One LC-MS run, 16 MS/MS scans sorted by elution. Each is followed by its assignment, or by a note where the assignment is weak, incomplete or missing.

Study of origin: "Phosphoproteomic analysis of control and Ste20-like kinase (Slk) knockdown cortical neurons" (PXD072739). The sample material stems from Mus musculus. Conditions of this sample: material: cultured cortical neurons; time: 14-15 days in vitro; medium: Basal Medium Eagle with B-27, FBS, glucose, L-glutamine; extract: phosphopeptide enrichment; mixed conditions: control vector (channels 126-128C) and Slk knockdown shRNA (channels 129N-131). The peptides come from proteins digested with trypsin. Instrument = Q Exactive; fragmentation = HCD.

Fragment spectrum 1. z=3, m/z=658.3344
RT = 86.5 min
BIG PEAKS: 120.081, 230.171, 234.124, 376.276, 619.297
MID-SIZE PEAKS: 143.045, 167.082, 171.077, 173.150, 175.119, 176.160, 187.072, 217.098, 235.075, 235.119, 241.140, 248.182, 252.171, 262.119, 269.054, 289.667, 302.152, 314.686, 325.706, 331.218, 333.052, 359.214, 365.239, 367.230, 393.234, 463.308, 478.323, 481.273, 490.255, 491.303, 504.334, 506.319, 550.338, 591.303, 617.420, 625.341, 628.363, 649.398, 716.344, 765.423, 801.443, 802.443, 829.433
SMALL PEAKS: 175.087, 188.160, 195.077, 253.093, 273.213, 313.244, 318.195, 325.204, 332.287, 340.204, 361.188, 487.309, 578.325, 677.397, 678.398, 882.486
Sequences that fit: {"(+229.16)-EMEPLLS(+79.97)PHHDK(+229.16) isolated at M+2": "firm, 99%"}
Calculated monoisotopic mass: 1969.9738 Da
Explained peaks:
mz,ion
230.171,cleaved tag
314.686,y3++
331.218,a1
359.214,b1
376.276,y1
490.255,b2
491.303,y2
591.303,a3
619.297,b3
628.363,y3
716.344,b4
765.423,y4
801.443,a5
802.443,a5 M+1
829.433,b5

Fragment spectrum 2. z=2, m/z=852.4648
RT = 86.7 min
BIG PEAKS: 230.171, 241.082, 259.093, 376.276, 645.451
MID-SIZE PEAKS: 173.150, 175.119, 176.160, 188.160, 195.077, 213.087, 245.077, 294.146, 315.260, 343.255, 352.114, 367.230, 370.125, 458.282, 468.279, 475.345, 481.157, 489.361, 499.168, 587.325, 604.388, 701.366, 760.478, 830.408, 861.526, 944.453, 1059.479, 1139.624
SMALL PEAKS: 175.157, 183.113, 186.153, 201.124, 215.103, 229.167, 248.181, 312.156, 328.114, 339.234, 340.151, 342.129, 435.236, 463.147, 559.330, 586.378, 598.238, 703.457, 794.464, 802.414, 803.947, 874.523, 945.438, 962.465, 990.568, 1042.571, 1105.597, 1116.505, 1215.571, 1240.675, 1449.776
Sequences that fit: {"(+229.16)-IDENENN(+0.98)GVLK(+229.16)": "firm, 99%"}
Calculated monoisotopic mass: 1702.9143 Da
Explained peaks:
mz,ion
230.171,cleaved tag
315.260,a1
343.255,b1
376.276,y1
458.282,b2
489.361,y2
559.330,a3
587.325,b3
645.451,y4
701.366,b4
760.478,y5
802.414,a5
830.408,b5
874.523,y6
944.453,b6
1059.479,b7
1116.505,b8
1215.571,b9

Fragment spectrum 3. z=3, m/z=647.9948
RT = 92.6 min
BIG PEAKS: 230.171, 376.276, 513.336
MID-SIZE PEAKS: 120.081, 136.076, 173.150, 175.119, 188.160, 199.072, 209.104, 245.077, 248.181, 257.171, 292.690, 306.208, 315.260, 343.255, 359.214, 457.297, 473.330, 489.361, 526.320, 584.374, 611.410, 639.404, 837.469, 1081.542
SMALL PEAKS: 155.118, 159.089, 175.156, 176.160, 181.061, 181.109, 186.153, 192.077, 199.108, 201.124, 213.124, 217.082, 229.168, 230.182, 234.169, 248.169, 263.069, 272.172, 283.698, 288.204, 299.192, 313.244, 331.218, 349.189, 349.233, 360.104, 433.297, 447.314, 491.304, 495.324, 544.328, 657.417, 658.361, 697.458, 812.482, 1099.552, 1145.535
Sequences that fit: {"(+229.16)-INS(+79.97)LM(+15.99)DEDIAHK(+229.16) isolated at M+2": "firm, 99%"}
Calculated monoisotopic mass: 1938.9528 Da
Explained peaks:
mz,ion
181.109,internal AH-CO
209.104,internal AH
217.082,internal DE-CO
230.171,cleaved tag
245.077,internal DE
257.171,y2++
263.069,internal M(+15.99)D
292.690,y3++
315.260,a1
343.255,b1
349.233,y4++
360.104,internal DED
376.276,y1
457.297,b2
495.324,y2-H2O
513.336,y2
526.320,b3-H3PO4
584.374,y3
639.404,b4-H3PO4
697.458,y4
812.482,y5
1145.535,b8-H3PO4

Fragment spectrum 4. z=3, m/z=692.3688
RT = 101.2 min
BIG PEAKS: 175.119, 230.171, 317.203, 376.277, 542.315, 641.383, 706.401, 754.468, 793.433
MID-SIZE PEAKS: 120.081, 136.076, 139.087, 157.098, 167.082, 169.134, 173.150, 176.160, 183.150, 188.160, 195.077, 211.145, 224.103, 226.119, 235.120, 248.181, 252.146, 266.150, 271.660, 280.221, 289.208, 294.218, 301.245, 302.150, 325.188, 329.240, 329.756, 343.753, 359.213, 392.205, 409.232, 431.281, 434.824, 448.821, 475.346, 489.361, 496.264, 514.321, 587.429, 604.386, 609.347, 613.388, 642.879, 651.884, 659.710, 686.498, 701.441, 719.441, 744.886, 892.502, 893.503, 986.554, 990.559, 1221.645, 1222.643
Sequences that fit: {"(+229.16)-SPQVLYS(+79.97)PVSPLSPHR isolated at M+2": "firm, 98%"}
Calculated monoisotopic mass: 2072.0659 Da
Explained peaks:
mz,ion
136.076,imm. Y
175.119,y1
230.171,cleaved tag
289.208,a1
317.203,b1
325.188,internal PQV
392.205,y3-NH3
409.232,y3
496.264,y4
514.321,a3
542.315,b3
609.347,y5
613.388,a4
641.383,b4
706.401,y6
754.468,b5
793.433,y7
892.502,y8
893.503,y8 M+1
986.554,b7-H3PO4
1221.645,y11-H3PO4
1222.643,y11-H3PO4 M+1

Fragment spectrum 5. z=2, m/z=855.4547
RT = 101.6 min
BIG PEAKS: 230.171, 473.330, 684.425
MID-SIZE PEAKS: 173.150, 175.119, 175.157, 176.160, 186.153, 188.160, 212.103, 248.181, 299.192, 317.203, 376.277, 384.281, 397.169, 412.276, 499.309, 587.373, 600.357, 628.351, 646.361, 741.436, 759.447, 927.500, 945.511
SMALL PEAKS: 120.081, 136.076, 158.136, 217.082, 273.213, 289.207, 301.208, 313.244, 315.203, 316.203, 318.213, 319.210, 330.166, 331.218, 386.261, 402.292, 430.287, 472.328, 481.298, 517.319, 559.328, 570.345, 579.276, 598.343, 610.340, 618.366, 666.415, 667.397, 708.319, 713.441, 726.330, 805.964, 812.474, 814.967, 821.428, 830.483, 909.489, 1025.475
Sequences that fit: {"(+229.16)-S(+79.97)LSELADPNPK(+229.16) isolated at M+1": "fair, 65%", "(+229.16)-SLS(+79.97)ELADPNPK(+229.16) isolated at M+1": "speculative, 35%"}
Explained peaks under the best match:
mz,ion
212.103,internal PN
217.082,internal SE
230.171,cleaved tag
330.166,internal LSE
376.277,y1
397.169,b1
412.276,b2-H3PO4
473.330,y2
499.309,b3-H3PO4
570.345,y3-NH3
579.276,b3-H2O
587.373,y3
628.351,b4-H3PO4
666.415,y4-H2O
667.397,y4-NH3
684.425,y4
708.319,b4-H2O
726.330,b4
741.436,b5-H3PO4
805.964,precursor-H3PO4++
812.474,b6-H3PO4
927.500,b7-H3PO4
1025.475,b7

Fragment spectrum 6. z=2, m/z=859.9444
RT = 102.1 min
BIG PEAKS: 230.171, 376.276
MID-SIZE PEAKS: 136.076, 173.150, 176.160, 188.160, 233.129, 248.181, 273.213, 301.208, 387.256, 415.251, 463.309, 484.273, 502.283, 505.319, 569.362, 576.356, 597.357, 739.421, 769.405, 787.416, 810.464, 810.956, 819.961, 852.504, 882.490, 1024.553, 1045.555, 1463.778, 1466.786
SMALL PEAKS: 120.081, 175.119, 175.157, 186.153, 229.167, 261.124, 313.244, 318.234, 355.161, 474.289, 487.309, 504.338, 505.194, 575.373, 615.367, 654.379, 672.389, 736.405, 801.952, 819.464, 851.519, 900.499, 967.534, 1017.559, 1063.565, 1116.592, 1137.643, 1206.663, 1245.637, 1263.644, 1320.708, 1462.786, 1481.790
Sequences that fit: {"(+229.16)-ANSLGDLY(+79.97)AQ(+0.98)K(+229.16)": "good, 85%", "(+229.16)-ANS(+79.97)LGDLYAQK(+229.16) isolated at M+1": "speculative, 5%"}
Calculated monoisotopic mass: 1717.8694 Da
Explained peaks under the best match:
mz,ion
136.076,imm. Y
230.171,cleaved tag
273.213,a1
301.208,b1
376.276,y1
387.256,a2
415.251,b2
474.289,a3
484.273,b3-H2O
487.309,y2-H2O
502.283,b3
505.319,y2
576.356,y3
597.357,b4-H2O
615.367,b4
654.379,b5-H2O
672.389,b5
769.405,b6-H2O
787.416,b6
810.956,precursor-H3PO4++
882.490,b7-H2O
900.499,b7

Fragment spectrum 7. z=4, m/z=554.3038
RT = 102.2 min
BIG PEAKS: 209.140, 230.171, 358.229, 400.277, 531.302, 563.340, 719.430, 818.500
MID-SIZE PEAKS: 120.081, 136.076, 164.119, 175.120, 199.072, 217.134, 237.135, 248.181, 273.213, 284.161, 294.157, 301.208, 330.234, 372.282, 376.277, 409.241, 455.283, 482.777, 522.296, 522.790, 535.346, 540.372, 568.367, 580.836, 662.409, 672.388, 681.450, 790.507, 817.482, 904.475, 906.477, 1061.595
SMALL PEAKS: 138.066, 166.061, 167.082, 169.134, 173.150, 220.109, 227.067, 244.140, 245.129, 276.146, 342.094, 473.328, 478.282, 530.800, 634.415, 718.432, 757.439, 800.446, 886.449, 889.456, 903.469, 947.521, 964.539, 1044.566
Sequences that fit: {"(+229.16)-AVYVGVHVPFSK(+229.16)ES(+79.97)R isolated at M+1": "fair, 65%", "(+229.16)-AVYVGVHVPFS(+79.97)K(+229.16)ESR isolated at M+1": "speculative, 30%"}
Explained peaks under the best match:
mz,ion
120.081,imm. F
136.076,imm. Y
175.120,y1
209.140,internal VH-CO
217.134,internal PF-CO
230.171,cleaved tag
237.135,internal VH
244.140,y2-H3PO4
245.129,internal PF
273.213,a1
294.157,internal GVH
301.208,b1
372.282,a2
400.277,b2
409.241,y5-H3PO4++
478.282,b7++
482.777,y6-H3PO4++
531.302,y7-H3PO4++
535.346,a3
563.340,b3
580.836,y8-H3PO4++
634.415,a4
662.409,b4
719.430,b5
790.507,a6
817.482,y5-H3PO4
818.500,b6
964.539,y6-H3PO4
1061.595,y7-H3PO4

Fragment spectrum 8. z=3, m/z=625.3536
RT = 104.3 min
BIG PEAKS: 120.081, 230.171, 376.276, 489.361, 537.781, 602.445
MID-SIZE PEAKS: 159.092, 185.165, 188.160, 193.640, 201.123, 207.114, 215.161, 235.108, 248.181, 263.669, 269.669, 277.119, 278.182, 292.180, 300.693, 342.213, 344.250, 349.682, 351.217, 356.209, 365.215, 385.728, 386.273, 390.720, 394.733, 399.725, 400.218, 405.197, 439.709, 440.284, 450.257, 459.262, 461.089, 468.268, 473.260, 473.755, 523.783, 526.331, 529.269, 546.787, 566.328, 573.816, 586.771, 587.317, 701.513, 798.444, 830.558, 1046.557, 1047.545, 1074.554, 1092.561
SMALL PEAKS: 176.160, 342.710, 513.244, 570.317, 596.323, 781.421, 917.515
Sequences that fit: {"(+229.16)-RAS(+79.97)GQSFEVILK(+229.16) isolated at M+1": "firm, 98%"}
Calculated monoisotopic mass: 1872.0276 Da
Explained peaks:
mz,ion
120.081,imm. F
193.640,b1++
207.114,internal SF-CO
230.171,cleaved tag
235.108,internal SF
263.669,b3-H3PO4++
277.119,internal FE
292.180,b4-H3PO4++
356.209,b5-H3PO4++
376.276,y1
386.273,b1
399.725,b6-H3PO4++
405.197,b5++
439.709,b6-H2O++
440.284,b2-NH3
473.260,b7-H3PO4++
489.361,y2
513.244,b7-H2O++
526.331,b3-H3PO4
537.781,b8-H3PO4++
586.771,b8++
587.317,b9-H3PO4++
602.445,y3
701.513,y4
798.444,b6-H3PO4
830.558,y5
1074.554,b8-H3PO4

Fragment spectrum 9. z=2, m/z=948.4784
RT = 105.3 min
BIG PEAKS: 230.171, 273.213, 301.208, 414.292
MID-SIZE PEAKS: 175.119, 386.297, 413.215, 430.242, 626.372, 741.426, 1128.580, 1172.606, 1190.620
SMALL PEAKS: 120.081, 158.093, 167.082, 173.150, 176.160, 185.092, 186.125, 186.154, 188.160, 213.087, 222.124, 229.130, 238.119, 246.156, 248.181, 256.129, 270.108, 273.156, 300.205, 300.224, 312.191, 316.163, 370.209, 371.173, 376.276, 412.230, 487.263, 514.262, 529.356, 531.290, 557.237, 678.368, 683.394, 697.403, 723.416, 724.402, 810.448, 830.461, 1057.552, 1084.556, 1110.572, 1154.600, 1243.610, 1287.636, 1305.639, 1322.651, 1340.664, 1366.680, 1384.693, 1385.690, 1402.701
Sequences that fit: {"(+229.16)-AIPN(+0.98)GFGT(+79.97)SPLTPSAR": "fair, 80%", "something unlisted": "speculative, 20%"}
Explained peaks:
mz,ion
120.081,imm. F
158.093,y1-NH3
167.082,internal SP-H2O
175.119,y1
185.092,internal SP
213.087,internal PN(+0.98)
229.130,y2-NH3
230.171,cleaved tag
238.119,internal PSA-H2O
246.156,y2
256.129,internal PSA
270.108,internal PN(+0.98)G
273.213,a1
301.208,b1
312.191,internal PLT
316.163,y3-NH3
386.297,a2
412.230,y4-H2O
413.215,y4-NH3
414.292,b2
430.242,y4
514.262,y5-NH3
531.290,y5
626.372,b4
683.394,b5
723.416,y7-H2O
724.402,y7-NH3
741.426,y7
810.448,y8-H2O
830.461,b6
1057.552,b9-H3PO4
1154.600,b10-H3PO4
1172.606,y12-H3PO4
1287.636,y13-H3PO4
1384.693,y14-H3PO4
1385.690,y14-H3PO4 M+1

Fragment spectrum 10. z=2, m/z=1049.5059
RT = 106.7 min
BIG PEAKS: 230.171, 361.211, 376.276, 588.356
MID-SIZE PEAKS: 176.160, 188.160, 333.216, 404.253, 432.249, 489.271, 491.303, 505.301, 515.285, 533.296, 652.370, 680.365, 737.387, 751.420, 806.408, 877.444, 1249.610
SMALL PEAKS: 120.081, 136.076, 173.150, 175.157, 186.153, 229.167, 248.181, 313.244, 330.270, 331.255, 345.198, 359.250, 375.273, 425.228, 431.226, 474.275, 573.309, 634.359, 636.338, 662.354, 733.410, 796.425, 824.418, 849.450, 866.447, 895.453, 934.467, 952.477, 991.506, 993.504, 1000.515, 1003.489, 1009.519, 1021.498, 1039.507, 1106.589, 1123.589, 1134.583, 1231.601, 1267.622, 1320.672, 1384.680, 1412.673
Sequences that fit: {"(+229.16)-MATFGSAGS(+79.97)INYPDK(+229.16) isolated at M+1": "tentative, 45%", "(+229.16)-MATFGSAGSIN(+0.98)Y(+79.97)PDK(+229.16)": "tentative, 45%"}
Explained peaks under the best match:
mz,ion
120.081,imm. F
136.076,imm. Y
230.171,cleaved tag
333.216,a1
359.250,y1-NH3
361.211,b1
376.276,y1
404.253,a2
432.249,b2
474.275,y2-NH3
491.303,y2
505.301,a3
515.285,b3-H2O
533.296,b3
588.356,y3
652.370,a4
662.354,b4-H2O
680.365,b4
733.410,y4-H2O
737.387,b5
751.420,y4
796.425,a6
806.408,b6-H2O
824.418,b6
877.444,b7-H2O
895.453,b7
934.467,b8-H2O
952.477,b8
1021.498,b9-H3PO4
1134.583,b10-H3PO4

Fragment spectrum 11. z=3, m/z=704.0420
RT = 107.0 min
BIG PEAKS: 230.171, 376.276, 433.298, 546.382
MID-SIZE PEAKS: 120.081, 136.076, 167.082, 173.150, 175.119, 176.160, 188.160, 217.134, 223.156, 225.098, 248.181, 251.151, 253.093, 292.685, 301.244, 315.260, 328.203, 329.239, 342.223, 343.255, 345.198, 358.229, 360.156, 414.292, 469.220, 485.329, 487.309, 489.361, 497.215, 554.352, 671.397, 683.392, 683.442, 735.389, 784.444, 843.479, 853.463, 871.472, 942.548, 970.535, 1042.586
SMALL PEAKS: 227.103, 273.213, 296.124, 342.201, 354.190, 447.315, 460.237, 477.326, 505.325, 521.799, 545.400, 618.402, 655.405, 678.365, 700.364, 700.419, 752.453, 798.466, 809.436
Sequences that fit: {"(+229.16)-LAASQ(+0.98)T(+79.97)SVPFDHLGK(+229.16)": "good, 85%", "something unlisted": "speculative, 15%"}
Calculated monoisotopic mass: 2109.0913 Da
Explained peaks:
mz,ion
120.081,imm. F
223.156,internal HL-CO
225.098,internal DH-CO
230.171,cleaved tag
251.151,internal HL
253.093,internal DH
315.260,a1
342.223,y4++
343.255,b1
360.156,internal PFD
376.276,y1
414.292,b2
433.298,y2
485.329,b3
497.215,internal PFDH
521.799,y7++
546.382,y3
554.352,b4-H2O
683.392,b5-H2O
683.442,y4
784.444,b6-H3PO4
798.466,y5
871.472,b7-H3PO4
970.535,b8-H3PO4
1042.586,y7

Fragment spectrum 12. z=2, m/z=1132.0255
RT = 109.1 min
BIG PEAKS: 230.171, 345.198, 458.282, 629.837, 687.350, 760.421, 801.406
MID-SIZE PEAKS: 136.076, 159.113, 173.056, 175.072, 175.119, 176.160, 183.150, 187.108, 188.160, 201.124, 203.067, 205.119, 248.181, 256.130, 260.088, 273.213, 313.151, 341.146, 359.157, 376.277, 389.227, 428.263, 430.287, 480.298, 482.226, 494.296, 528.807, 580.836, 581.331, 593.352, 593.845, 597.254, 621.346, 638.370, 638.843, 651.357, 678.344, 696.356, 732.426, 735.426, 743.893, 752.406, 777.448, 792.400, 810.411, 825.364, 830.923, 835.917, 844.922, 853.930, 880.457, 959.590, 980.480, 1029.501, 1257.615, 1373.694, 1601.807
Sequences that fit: {"(+229.16)-DLYRPLS(+79.97)SDDLDSVGDSV isolated at M+1": "good, 90%", "(+229.16)-DLYRPLSS(+79.97)DDLDSVGDSV isolated at M+1": "speculative, 10%"}
Calculated monoisotopic mass: 2261.0303 Da
Explained peaks under the best match:
mz,ion
136.076,imm. Y
173.056,internal GD
175.072,internal SD-CO
187.108,y2-H2O
203.067,internal SD
205.119,y2
230.171,cleaved tag
260.088,internal GDS
345.198,b1
359.157,y4-H2O
430.287,a2
458.282,b2
593.352,a3
621.346,b3
629.837,b9-H3PO4++
687.350,b10-H3PO4++
743.893,b11-H3PO4++
760.421,b4-NH3
777.448,b4
801.406,b12-H3PO4++
844.922,b13-H3PO4++
980.480,b16-H3PO4++
1373.694,b10-H3PO4
1601.807,b12-H3PO4

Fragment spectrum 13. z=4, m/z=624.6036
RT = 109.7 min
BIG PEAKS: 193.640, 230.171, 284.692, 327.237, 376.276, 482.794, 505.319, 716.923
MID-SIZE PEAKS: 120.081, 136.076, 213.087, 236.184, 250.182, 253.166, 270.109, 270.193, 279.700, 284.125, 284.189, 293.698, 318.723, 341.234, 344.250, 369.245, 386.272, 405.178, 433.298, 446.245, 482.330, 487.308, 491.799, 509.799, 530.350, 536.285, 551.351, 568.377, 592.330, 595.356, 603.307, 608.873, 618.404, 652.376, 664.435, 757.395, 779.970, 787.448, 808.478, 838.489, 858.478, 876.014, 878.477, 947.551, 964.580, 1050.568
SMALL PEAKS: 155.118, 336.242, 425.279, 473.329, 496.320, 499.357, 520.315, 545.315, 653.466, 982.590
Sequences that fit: {"(+229.16)-RLS(+79.97)LPADIRIPDGYLEK(+229.16) isolated at M+1": "firm, 99%"}
Calculated monoisotopic mass: 2493.3762 Da
Explained peaks:
mz,ion
136.076,imm. Y
193.640,b1++
213.087,internal PD
230.171,cleaved tag
250.182,b2++
253.166,y2++
270.109,internal PDG
270.193,internal IR
284.125,internal PAD
284.692,b3-H3PO4++
341.234,b4-H3PO4++
376.276,y1
386.272,b1
425.279,b6-H3PO4++
482.330,b2-NH3
482.794,b7-H3PO4++
487.308,y2-H2O
499.357,b2
505.319,y2
568.377,b3-H3PO4
618.404,y3
716.923,y10++
779.970,b12-H3PO4++
808.478,b13-H3PO4++
838.489,y5
858.478,y13++
964.580,b7-H3PO4
1050.568,y7

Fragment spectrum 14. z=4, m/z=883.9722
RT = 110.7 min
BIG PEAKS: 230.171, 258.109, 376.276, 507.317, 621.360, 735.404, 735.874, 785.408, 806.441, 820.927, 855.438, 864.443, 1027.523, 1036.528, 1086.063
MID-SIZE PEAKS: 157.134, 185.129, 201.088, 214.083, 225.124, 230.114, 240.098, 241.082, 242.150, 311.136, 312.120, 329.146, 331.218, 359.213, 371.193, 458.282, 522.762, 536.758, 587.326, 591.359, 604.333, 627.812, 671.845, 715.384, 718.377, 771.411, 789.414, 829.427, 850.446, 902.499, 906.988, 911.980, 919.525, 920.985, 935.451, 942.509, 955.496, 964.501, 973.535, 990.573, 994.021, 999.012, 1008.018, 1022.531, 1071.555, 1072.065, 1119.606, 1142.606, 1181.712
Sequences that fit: {"(+229.16)-EVEQNLERDQVASLSSGVIQEALANNMK(+229.16) isolated at M+2": "firm, 98%"}
Calculated monoisotopic mass: 3529.8452 Da
Explained peaks:
mz,ion
157.134,internal AL-CO
185.129,internal AL
201.088,internal EA
230.114,internal EQ-CO
230.171,cleaved tag
240.098,internal EQ-H2O
242.150,internal IQ
258.109,internal EQ
311.136,internal QEA-H2O
329.146,internal QEA
331.218,a1
359.213,b1
371.193,internal IQE
376.276,y1
458.282,b2
507.317,y2
587.326,b3
604.333,y3-NH3
621.360,y3
671.845,b9++
715.384,b4
718.377,y4-NH3
735.404,y4
735.874,b10++
785.408,b11++
789.414,y5-NH3
806.441,y5
820.927,b12++
829.427,b5
855.438,b13-H2O++
864.443,b13++
902.499,y15++
911.980,b14-H2O++
919.525,y6
920.985,b14++
942.509,b6
955.496,b15-H2O++
964.501,b15++
973.535,y7-NH3
999.012,b16-H2O++
1008.018,b16++
1027.523,b17-H2O++
1036.528,b17++
1071.555,b7
1086.063,b18++
1119.606,y8
1142.606,b19++

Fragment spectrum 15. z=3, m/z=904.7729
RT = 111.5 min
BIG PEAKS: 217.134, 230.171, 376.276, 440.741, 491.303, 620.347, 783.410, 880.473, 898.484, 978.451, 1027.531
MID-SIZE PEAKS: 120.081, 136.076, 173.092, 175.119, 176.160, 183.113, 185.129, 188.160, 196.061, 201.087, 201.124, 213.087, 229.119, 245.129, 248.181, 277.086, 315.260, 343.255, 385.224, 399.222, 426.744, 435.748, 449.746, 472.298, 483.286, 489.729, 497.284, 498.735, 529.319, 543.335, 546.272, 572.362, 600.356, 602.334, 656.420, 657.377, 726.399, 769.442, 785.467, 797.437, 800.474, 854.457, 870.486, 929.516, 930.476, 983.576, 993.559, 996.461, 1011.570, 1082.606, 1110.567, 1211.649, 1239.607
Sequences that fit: {"(+229.16)-LEGAGS(+79.97)ATIAEVEM(+15.99)PFYEDK(+229.16) isolated at M+1": "firm, 99%"}
Calculated monoisotopic mass: 2710.2855 Da
Explained peaks:
mz,ion
120.081,imm. F
136.076,imm. Y
173.092,internal AT
185.129,internal IA
201.087,internal AE
201.124,internal EV-CO
217.134,internal PF-CO
229.119,internal EV
230.171,cleaved tag
245.129,internal PF
277.086,internal EM(+15.99)
315.260,a1
343.255,b1
376.276,y1
472.298,b2
491.303,y2
529.319,b3
572.362,a4
600.356,b4
602.334,y3-H2O
620.347,y3
657.377,b5
726.399,b6-H3PO4
783.410,y4
797.437,b7-H3PO4
898.484,b8-H3PO4
930.476,y5
978.451,b8-H2O
996.461,b8
1011.570,b9-H3PO4
1027.531,y6
1082.606,b10-H3PO4
1110.567,y7-CH4SO
1211.649,b11-H3PO4
1239.607,y8-CH4SO

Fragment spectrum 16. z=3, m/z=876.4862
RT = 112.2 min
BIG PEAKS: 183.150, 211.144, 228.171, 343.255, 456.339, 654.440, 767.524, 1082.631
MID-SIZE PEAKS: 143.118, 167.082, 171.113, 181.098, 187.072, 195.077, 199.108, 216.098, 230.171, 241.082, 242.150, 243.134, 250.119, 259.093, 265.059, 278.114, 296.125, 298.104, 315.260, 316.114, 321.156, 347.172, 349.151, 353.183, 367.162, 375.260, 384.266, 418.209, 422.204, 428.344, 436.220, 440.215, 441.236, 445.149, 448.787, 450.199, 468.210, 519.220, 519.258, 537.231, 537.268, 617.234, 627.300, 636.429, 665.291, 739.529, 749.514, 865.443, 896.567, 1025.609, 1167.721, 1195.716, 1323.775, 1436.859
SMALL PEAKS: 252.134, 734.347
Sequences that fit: {"(+229.16)-IIPTLEEGLQLPS(+79.97)PTATSQLPL": "fair, 70%", "(+229.16)-IIPTLEEGLQLPSPTATS(+79.97)QLPL": "speculative, 10%", "(+229.16)-IIPTLEEGLQLPSPT(+79.97)ATSQLPL": "speculative, 5%", "(+229.16)-IIPTLEEGLQLPSPTAT(+79.97)SQLPL": "speculative, 5%"}
Explained peaks under the best match:
mz,ion
143.118,internal GL-CO
171.113,internal GL
181.098,internal PT-H2O
187.072,internal EG
199.108,internal PT
211.144,y2-H2O
216.098,internal SQ
230.171,cleaved tag
241.082,internal EE-H2O
242.150,internal LQ
243.134,internal LE
259.093,internal EE
265.059,internal PS(+79.97)
298.104,internal EEG-H2O
315.260,a1
316.114,internal EEG
343.255,b1
428.344,a2
441.236,internal PTLE
456.339,b2
627.300,internal PTLEEG
636.429,b4-H2O
654.440,b4
739.529,a5
749.514,b5-H2O
767.524,b5
896.567,b6
1025.609,b7
1082.631,b8
1167.721,a9
1195.716,b9
1323.775,b10
1436.859,b11